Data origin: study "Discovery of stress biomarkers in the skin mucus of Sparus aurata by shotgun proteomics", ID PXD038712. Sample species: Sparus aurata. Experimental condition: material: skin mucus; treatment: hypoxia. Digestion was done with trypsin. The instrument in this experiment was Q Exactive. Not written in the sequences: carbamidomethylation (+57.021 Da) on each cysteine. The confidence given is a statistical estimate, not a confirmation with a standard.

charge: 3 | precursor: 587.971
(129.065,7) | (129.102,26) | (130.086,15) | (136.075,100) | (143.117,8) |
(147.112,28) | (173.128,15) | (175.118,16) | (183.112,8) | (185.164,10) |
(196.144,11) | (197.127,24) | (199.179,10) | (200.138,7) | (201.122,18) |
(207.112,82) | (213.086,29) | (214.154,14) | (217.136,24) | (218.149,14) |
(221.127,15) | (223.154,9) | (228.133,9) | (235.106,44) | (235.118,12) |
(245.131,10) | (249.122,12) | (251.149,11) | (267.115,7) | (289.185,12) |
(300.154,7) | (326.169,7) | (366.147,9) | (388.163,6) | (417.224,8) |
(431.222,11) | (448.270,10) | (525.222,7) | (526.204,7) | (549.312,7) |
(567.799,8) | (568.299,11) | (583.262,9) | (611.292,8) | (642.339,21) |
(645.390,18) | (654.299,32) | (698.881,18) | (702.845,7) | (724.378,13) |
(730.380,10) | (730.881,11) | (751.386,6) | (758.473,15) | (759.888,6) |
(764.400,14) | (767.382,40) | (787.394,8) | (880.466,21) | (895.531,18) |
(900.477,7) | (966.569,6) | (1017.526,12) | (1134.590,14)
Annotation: 147.112 (y1 +K), 218.149 (y2 +A), 289.185 (y3 +A), 645.390 (y7), 758.473 (y8 +I), 895.531 (y9 +H), 448.270 (y9(2+)), 966.569 (y10 +A), 549.312 (y11(2+) +M), 642.339 (y13(2+) +AD), 698.881 (y14(2+) +L), 764.400 (y15(2+) +M), 235.106 (b2 +AY), 366.147 (b3 +M), 129.102 (y1-18), 130.086 (y1-17), 200.138 (y2-18), 201.122 (y2-17), 207.112 (a2), 217.136 (internal ML-28), 223.154 (internal HI-28), 245.131 (internal ML), 251.149 (internal HI), 300.154 (internal LAD), 136.075 (imm(Y))
Best candidate: AYMLADMAHISGLVAAK [very high, 99%]
Mods: none; Molecular formula: C78H128N20O22S2; Monoisotopic mass: 1760.8953 Da; Backbone bonds with an ion: 11 of 16; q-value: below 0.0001; Protein match: Serine hydroxymethyltransferase (SHMT2, A0A671XUY7); Residues: 260-276; Precursor neutral mass: 1760.891 Da; Stretches of unproven order: A1-Y2, A5-D6, S11-V14
Probable second peptide in the scan: QLLNCLHIIAMYNR [z=3] - 175.118 (y1), 583.262 (y4), 654.299 (y5), 767.382 (y6), 880.466 (y7), 1017.526 (y8)